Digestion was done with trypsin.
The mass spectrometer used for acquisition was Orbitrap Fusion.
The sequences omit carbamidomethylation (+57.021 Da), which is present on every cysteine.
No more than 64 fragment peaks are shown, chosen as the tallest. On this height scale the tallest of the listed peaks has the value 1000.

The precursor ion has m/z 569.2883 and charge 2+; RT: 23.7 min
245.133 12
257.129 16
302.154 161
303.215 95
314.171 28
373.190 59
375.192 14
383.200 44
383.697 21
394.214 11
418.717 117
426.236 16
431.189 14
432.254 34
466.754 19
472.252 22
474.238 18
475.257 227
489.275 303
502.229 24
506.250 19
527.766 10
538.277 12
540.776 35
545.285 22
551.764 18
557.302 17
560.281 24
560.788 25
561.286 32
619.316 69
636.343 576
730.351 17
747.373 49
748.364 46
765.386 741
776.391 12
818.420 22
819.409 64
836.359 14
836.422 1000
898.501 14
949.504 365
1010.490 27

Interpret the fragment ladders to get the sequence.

Precursor: m/z 569.2883; charge: 2+; neutral mass: 1136.562 Da.

For the y series, read from the C-terminus and start from water plus a proton (19.018):
y2 303.215: +284.197 = possibly K + R
y3 432.254: +129.039 = E
y4 489.275: +57.021 = G
y5 636.343: +147.068 = F
y6 765.386: +129.043 = E
y7 836.422: +71.036 = A
y8 949.504: +113.082 = L/I
Beyond the last y ion, up to the whole peptide (MH+): 188.07 = possibly G + M, or S + T

b-ion ladder, read starting at the N-terminus, from a single proton (1.007):
b ion 302.154: +301.147 = unidentified residues
b ion 373.190: +71.036 = A
b ion 502.229: +129.039 = E

What the steps support is [188.07 Da]LAEFGE[284.197 Da]; they leave the rest open. Leu and Ile weigh the same, so both are written L.

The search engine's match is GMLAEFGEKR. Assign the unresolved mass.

Gap 188.07 -> GM (188.062)
Gap 284.197 -> KR (284.196)
Calculated mass 1136.565 Da; observed 1136.562 Da.

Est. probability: 0.99
Ion assignments: 836.422 = y7 | 765.386 = y6 | 636.343 = y5 | 949.504 = y8 | 489.275 = y4 | 475.257 = y8++ | 302.154 = b3 | 418.717 = y7++ | 303.215 = y2 | 619.316 = y5-NH3 | 373.190 = b4 | 747.373 = y6-H2O | 748.364 = y6-NH3 | 383.200 = y6++ | 540.776 = y9++ | 432.254 = y3 | 561.286 = prec-H2O++ 13C2 | 314.171 = internal LAE | 560.788 = prec-H2O++ 13C | 502.229 = b5 | 560.281 = prec-H2O++ | 472.252 = y4-NH3 | 818.420 = y7-H2O | 474.238 = a5 | 245.133 = internal ML